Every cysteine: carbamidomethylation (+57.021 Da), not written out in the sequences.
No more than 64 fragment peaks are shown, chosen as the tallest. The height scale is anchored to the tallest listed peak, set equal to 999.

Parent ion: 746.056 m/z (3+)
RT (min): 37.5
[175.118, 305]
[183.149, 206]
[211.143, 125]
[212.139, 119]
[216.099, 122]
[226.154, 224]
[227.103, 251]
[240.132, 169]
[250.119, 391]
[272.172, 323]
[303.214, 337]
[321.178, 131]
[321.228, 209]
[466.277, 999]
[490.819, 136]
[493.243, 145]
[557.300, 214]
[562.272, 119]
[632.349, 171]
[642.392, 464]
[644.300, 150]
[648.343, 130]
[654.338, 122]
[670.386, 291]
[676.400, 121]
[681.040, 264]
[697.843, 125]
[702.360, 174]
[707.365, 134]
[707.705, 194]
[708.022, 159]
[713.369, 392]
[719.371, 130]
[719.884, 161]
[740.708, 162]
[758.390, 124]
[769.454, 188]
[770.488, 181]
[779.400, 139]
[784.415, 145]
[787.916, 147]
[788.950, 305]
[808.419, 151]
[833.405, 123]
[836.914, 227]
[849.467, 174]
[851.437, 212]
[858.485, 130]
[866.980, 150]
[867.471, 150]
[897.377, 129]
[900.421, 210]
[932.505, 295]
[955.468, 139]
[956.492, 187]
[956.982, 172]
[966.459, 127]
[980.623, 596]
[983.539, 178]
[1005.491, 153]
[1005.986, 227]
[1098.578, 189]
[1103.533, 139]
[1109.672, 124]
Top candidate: NYKSS(+79.97)PEIQEPIKPLEKR
P(correct): 0.80
Other possibilities: NYKS(+79.97)SPEIQEPIKPLEKR (prob. 0.10)
The peaks do not settle the modification site.
Protein: RAB11-binding protein RELCH (Relch, Q148V7)
Residues: 240-257
Taxon: Mus musculus
Measured neutral mass: 2235.146 Da
Peak labels (top candidate): 175.118 is y1, 250.119 is a2, 303.214 is y2, 490.819 is y8(2+), 493.243 is b4, 562.272 is b5-98, 642.392 is y5, 770.488 is y6, 788.950 is y13(2+), 866.980 is y15-98(2+), 980.623 is y8, 1109.672 is y9

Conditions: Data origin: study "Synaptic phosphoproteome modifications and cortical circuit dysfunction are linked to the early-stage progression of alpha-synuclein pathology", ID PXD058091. The sample under study is from Mus musculus. Experimental condition: strain: C57; material: sensorimotor cortex homogenate; treatment: alpha-synuclein preformed fibrils; time: 3 months post-injection; extract: phosphopeptide enrichment (PolyMAC). Proteolytic enzyme: trypsin. Fragment spectra were generated by HCD and measured on Orbitrap Fusion Lumos.